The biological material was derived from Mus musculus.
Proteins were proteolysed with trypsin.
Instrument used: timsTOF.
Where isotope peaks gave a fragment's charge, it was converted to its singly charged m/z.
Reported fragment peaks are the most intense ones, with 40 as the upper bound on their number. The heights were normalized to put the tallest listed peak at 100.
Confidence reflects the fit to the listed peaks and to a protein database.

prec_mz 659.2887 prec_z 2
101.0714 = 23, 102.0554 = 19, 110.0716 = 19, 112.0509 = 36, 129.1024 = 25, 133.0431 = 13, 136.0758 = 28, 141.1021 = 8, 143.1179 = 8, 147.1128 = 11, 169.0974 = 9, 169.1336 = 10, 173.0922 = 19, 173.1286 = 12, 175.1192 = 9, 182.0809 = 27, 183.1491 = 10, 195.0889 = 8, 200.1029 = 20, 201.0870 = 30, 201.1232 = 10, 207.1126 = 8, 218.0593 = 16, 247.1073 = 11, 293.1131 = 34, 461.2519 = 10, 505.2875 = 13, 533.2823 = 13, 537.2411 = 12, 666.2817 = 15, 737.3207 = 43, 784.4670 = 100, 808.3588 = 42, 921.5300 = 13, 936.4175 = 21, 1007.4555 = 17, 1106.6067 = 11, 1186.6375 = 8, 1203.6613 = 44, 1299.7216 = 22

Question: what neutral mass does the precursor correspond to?
The neutral mass is 1316.563 Da, from (m/z − 1.00728) × 2.

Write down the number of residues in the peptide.
It has 12 residues.

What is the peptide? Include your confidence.
GHQDVEAAQAEY [99%]

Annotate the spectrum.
{"imm Q": 101.0714, "imm E": 102.0554, "imm H": 110.0716, "imm Y": 136.0758, "y1": 182.0809, "b2": 195.0889, "y2-H2O": 293.1131, "b5": 537.2411, "b6": 666.2817, "b7": 737.3207, "b8": 808.3588, "b9": 936.4175, "b10": 1007.4555}